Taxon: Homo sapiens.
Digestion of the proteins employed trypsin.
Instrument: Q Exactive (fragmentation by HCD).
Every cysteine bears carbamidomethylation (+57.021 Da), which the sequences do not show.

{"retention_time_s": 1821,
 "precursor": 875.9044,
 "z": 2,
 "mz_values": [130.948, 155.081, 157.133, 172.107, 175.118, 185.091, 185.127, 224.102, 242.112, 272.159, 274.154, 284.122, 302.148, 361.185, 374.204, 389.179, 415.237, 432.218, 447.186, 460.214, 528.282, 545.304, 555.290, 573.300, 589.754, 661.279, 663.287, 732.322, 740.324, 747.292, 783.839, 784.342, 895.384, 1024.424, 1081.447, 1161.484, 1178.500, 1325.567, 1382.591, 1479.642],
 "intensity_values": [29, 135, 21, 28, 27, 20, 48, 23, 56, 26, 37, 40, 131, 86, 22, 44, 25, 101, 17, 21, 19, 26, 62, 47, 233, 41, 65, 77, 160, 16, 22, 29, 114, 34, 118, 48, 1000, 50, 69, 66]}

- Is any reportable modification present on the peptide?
  No reportable modification.

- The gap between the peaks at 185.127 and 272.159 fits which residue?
  Measured gap 87.032 versus residue mass 87.032: a match to serine (S).

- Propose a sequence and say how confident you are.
  LASPGFPGEYANDQER (confidence 99%)

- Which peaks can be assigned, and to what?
  175.118 y1; 432.218 y3; 732.322 y6; 895.384 y7; 1024.424 y8; 1081.447 y9; 1178.500 y10; 589.754 y10^2+; 1325.567 y11; 663.287 y11^2+; 1382.591 y12; 1479.642 y13; 740.324 y13^2+; 783.839 y14^2+; 185.127 b2; 272.159 b3; 573.300 b6; 1161.484 y10-NH3; 555.290 b6-H2O; 157.133 a2; 545.304 a6; 155.081 PG internal; 185.091 SP internal; 224.102 SPG-H2O internal; 242.112 SPG internal; 284.122 PGE internal; 302.148 PGF internal; 389.179 SPGF internal; 447.186 PGEY internal; 784.342 y14^2+ iso1